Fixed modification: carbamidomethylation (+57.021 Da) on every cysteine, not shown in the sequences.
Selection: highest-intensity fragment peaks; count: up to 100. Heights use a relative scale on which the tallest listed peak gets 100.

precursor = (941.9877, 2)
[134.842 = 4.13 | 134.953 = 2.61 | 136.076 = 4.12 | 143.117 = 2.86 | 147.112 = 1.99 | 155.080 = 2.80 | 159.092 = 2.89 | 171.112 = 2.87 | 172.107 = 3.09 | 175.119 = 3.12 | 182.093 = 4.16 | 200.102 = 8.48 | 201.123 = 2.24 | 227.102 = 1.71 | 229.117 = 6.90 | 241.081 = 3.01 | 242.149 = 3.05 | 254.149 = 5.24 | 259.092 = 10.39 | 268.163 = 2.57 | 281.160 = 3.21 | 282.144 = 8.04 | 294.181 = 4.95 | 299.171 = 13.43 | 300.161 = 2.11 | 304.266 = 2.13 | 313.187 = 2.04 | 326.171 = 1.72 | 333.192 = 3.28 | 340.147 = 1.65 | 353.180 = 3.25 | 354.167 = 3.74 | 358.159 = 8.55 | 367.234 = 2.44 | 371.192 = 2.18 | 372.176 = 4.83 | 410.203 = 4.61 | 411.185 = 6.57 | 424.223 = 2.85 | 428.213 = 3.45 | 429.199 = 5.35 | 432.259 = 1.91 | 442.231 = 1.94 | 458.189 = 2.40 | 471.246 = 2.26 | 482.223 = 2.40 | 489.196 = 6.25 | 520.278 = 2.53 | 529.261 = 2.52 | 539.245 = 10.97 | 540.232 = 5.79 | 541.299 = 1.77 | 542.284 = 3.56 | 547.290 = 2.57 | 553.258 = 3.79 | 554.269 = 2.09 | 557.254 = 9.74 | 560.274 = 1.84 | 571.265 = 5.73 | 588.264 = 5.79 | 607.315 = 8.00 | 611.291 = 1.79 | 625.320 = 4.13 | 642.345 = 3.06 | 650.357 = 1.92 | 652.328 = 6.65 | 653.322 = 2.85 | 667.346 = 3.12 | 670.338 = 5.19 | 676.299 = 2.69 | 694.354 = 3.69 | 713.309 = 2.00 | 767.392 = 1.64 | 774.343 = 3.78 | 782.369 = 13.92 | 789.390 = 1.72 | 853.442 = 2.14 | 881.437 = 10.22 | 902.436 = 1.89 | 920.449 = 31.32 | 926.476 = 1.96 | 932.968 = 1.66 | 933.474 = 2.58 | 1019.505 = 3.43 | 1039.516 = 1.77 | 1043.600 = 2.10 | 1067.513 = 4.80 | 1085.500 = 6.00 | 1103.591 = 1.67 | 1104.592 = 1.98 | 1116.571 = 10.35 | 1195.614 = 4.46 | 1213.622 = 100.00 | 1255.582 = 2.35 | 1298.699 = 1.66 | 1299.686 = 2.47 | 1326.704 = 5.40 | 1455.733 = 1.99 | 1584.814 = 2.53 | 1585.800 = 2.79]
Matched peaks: y1 +K = 147.112; y2 +W = 333.192; y3 +V = 432.259; y4 +D = 547.290; y5 +F = 694.354; y7 +PE = 920.449; y9 +PV = 1116.571; y10 +P = 1213.622; y10²⁺ = 607.315; y11 +L = 1326.704; b2 +QA = 200.102; b3 +V = 299.171; b4 +E = 428.213; b5 +E = 557.254; b6 +L = 670.338; b7 +P = 767.392; y7-H2O = 902.436; y10-H2O = 1195.614; b2-H2O = 182.093; b3-H2O = 281.160; b3-NH3 = 282.144; b4-H2O = 410.203; b4-NH3 = 411.185; b5-H2O = 539.245; b5-NH3 = 540.232; b6-H2O = 652.328; a2 = 172.107; a5 = 529.261; a6 = 642.345; precursor-H2O²⁺ = 932.968; precursor-NH3²⁺ = 933.474; AV-CO internal = 143.117; AV internal = 171.112; VE-CO internal = 201.123; PE internal = 227.102; VE internal = 229.117; EE-H2O internal = 241.081; EE internal = 259.092; PPV internal = 294.181; VPE internal = 326.171; VEE-H2O internal = 340.147; EEL-H2O internal = 354.167; VEE internal = 358.159; EEL internal = 372.176; AVEE internal = 429.199; VEEL internal = 471.246; PEFD internal = 489.196; PPVPE internal = 520.278; PEFDV internal = 588.264; PPVPEF internal = 667.346; PEFDVW internal = 774.343; immonium W = 159.092
Possible sequences:
1. QAVEELPPVPEFDVWK, 99%
Formula: C89H131N19O26
Precursor error: +5.1 ppm
Explained intensity: 71%
Bond coverage: 12 of 15
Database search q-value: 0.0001
Source protein: Uncharacterized protein (TGGT1_209420, A0A125YUC4)
Location: 200-215
Measured neutral mass: 1881.961 Da

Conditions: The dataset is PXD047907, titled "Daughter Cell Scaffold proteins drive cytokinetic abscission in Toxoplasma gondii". Sample origin: Toxoplasma gondii GT1. Tachyzoite lysates immunoprecipitated with anti-HA (Protein A beads); inputs urea/trypsin digested, IPs digested with iST kit (Trypsin/LysC); nanoLC C18 90 min gradient on Q Exactive HF, DDA top20 HCD. Sample details: material: tachyzoites. Digested with trypsin.